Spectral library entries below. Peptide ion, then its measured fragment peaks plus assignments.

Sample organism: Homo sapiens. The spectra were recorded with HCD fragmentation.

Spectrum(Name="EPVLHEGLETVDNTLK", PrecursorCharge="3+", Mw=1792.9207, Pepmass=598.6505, ms2={101.072: 7, 102.056: (48, "a1"), 110.072: (24, "Imm-H"), 120.082: 9, 124.040: 12, 129.103: (22, "y1-H2O"), 130.087: (14, "y1-NH3"), 136.076: 8, 147.114: (28, "y1"), 173.129: (27, "internal TV-CO"), 175.120: 7, 181.098: 15, 183.150: 7, 185.093: 6, 185.166: 8, 199.182: 6, 200.140: 12, 201.124: (16, "internal TV"), 209.093: (21, "b2-H2O"), 211.145: 6, 213.088: 8, 228.135: 6, 229.120: 15, 251.152: (12, "internal LH"), 260.198: (14, "y2"), 267.110: (8, "internal HE"), 280.167: 11, 294.183: 7, 313.116: (9, "internal DNT-H2O"), 324.132: (8, "internal HEG"), 325.189: 7, 331.126: (13, "internal DNT"), 342.204: 22, 361.246: (10, "y3"), 379.223: 30, 437.217: (11, "internal LHEG"), 458.219: 14, 475.290: (25, "y4"), 530.311: 8, 541.312: 9, 558.307: (21, "b5-H2O"), 566.260: 6, 570.810: 6, 586.978: 6, 590.318: (94, "y5"), 669.342: (8, "y12-H2O²⁺"), 678.347: (9, "y12²⁺"), 687.350: (28, "b6-H2O"), 689.387: (58, "y6"), 694.356: 7, 741.357: 58, 744.372: (100, "b7-H2O"), 757.442: 17, 790.435: (67, "y7"), 829.464: 21, 854.439: 6, 857.456: (61, "b8-H2O"), 877.482: 11, 901.468: (20, "y8-H2O"), 919.478: (21, "y8"), 986.499: (41, "b9-H2O"), 993.495: 7, 1069.536: 16, 1087.547: (9, "b10-H2O")})
Probability: 0.99

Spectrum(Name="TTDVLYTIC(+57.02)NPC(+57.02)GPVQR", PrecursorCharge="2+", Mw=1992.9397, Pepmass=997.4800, ms2={101.071: (4, "Imm-Q"), 120.081: 5, 129.102: 16, 133.332: 4, 136.076: (9, "Imm-Y"), 137.000: 4, 139.069: 4, 140.480: 4, 147.112: 4, 173.129: 6, 175.119: (19, "y1"), 184.947: 5, 187.107: (4, "internal DV-CO"), 202.304: 4, 203.104: (5, "b2"), 215.103: (5, "internal DV"), 215.140: (7, "internal TI"), 220.998: 4, 223.928: 6, 257.559: 5, 300.119: (10, "b3-H2O"), 303.177: (7, "y2"), 316.150: (6, "internal TDV"), 318.130: (44, "b3"), 328.187: (6, "internal DVL"), 360.191: (9, "internal LYT-H2O"), 371.192: 4, 378.203: (6, "internal LYT"), 389.204: (28, "a4"), 412.132: 4, 417.199: (35, "b4"), 429.236: (6, "internal TDVL"), 431.212: 5, 477.273: (5, "internal VLYT"), 491.249: (5, "internal DVLY"), 494.263: 6, 499.299: (16, "y4"), 512.272: (17, "b5-H2O"), 530.281: (22, "b5"), 556.321: (26, "y5"), 594.184: 4, 613.321: 10, 693.347: (7, "b6"), 719.132: 4, 726.412: 6, 750.363: 5, 776.380: (16, "b7-H2O"), 780.867: (4, "y13-NH3²⁺"), 794.389: (5, "b7"), 813.404: (100, "y7"), 889.465: (8, "b8-H2O"), 900.112: 5, 927.446: (42, "y8"), 964.940: 5, 980.451: 6, 988.471: (6, "precursor-H2O²⁺"), 1087.478: (73, "y9"), 1148.015: 5, 1200.559: (33, "y10"), 1301.610: (80, "y11"), 1446.662: (6, "y12-H2O"), 1464.672: (51, "y12"), 1486.895: 5, 1577.749: (16, "y13")})
Probability: 0.99

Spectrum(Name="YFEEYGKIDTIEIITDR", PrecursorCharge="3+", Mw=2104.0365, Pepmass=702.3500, ms2={101.072: 3, 102.055: (7, "Imm-E"), 103.054: 3, 104.017: 6, 104.053: 3, 110.072: 20, 116.071: 3, 119.049: 7, 120.081: (57, "Imm-F"), 124.087: 4, 127.051: 3, 127.087: 3, 129.102: 51, 130.065: 5, 130.086: 3, 136.076: (100, "Imm-Y"), 143.118: 5, 147.057: 3, 147.113: 5, 158.092: (5, "y1-NH3"), 159.092: 17, 173.129: 3, 175.119: (34, "y1"), 183.149: 4, 186.124: (15, "internal GK"), 187.144: (6, "internal TI-CO"), 197.128: (5, "internal TI-H2O"), 199.180: 3, 201.123: 5, 213.087: 3, 215.139: (7, "internal TI"), 217.081: (3, "internal DT"), 231.096: (4, "internal EE-CO"), 232.076: 4, 241.081: (4, "internal EE-H2O"), 243.133: (4, "internal IE"), 249.122: (5, "internal FE-CO"), 259.092: (6, "internal EE"), 274.187: 3, 277.118: (5, "internal FE"), 283.144: (43, "a2"), 288.203: 5, 311.138: (9, "b2"), 349.187: (4, "internal YGK"), 374.167: (4, "y3-NH3"), 391.194: (12, "y3"), 395.139: 3, 406.161: (3, "internal FEE"), 504.277: (17, "y4"), 612.385: 4, 617.362: (18, "y5"), 728.395: (4, "y6-H2O"), 746.404: (23, "y6"), 759.457: 5, 760.447: 4, 841.418: 3, 859.494: (5, "y7"), 942.476: 4, 943.461: 3, 960.535: (8, "y8"), 977.502: 3, 1075.563: (14, "y9"), 1188.648: (9, "y10"), 1235.691: 4})
Probability: 0.99

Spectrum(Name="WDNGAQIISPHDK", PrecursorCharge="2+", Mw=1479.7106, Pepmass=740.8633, ms2={110.071: (10, "Imm-H"), 120.080: 16, 129.102: (45, "y1-H2O"), 130.065: 11, 130.086: (14, "y1-NH3"), 136.075: 27, 143.118: 6, 147.113: (27, "y1"), 157.097: 5, 159.091: (45, "Imm-W"), 169.096: 6, 169.132: 5, 175.118: 21, 187.107: 7, 197.128: 6, 201.123: 8, 202.085: 7, 204.134: 8, 209.139: 7, 211.144: 8, 214.154: 5, 215.138: 9, 217.133: 6, 225.098: 10, 226.118: 7, 229.117: 7, 233.164: 6, 235.118: 11, 237.135: 5, 242.149: 7, 244.164: 7, 253.092: 6, 260.196: 14, 262.139: (14, "y2"), 283.144: 13, 285.087: 9, 302.112: (10, "b2"), 324.191: 9, 341.143: 6, 352.185: 7, 371.227: 9, 385.205: 7, 399.198: (18, "y3"), 437.247: 6, 480.255: 36, 481.228: 14, 496.249: (41, "y4"), 497.281: 100, 502.318: 8, 583.284: (21, "y5"), 627.324: 6, 655.236: 6, 696.367: (13, "y6"), 723.340: 20, 809.449: (11, "y7"), 827.457: 15, 828.446: 5, 929.422: 6, 937.502: (12, "y8"), 953.425: 13, 1065.543: 10, 1169.504: 6, 1179.563: 6, 1294.589: 9})
Probability: 0.99